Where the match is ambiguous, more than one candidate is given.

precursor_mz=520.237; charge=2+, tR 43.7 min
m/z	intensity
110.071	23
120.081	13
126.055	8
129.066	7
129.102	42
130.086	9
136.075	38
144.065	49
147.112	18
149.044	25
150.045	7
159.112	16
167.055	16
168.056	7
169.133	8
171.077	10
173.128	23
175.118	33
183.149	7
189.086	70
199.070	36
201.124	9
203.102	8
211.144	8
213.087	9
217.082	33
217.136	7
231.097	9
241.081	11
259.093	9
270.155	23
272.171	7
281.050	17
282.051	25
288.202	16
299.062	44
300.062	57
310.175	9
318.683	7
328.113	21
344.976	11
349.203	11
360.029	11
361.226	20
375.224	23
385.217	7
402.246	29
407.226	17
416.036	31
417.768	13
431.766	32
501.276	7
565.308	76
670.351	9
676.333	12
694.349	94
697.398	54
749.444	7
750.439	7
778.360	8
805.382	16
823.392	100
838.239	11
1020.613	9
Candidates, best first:
1. DTEEYNLR (secure, 99%)
Modified residues: none; Elemental formula: C43H66N12O18; Calculated mass: 1038.4618 Da; Explained intensity: 44%; Bond coverage: 6 of 7; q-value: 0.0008
Peak assignments: 136.075 is imm(Y) | 175.118 is y(1) | 189.086 is a(2) | 199.070 is b(2)-H2O | 203.102 is TE-CO internal | 213.087 is TE-H2O internal | 217.082 is b(2) | 231.097 is TE internal | 241.081 is EE-H2O internal | 259.093 is EE internal | 288.202 is y(2) | 328.113 is b(3)-H2O | 385.217 is y(3)-NH3 | 402.246 is y(3) | 565.308 is y(4) | 676.333 is y(5)-H2O | 694.349 is y(5) | 805.382 is y(6)-H2O | 823.392 is y(6)

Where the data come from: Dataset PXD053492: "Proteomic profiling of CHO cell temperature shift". Biological source: Cricetulus griseus. Conditions of this sample: strain: CHO-K1 (monoclonal antibody producing); material: cells; medium: SFM-II; treatment: temperature shift to 31 °C. Peptides were produced with trypsin as the protease. Instrument and fragmentation method: Orbitrap Eclipse, HCD.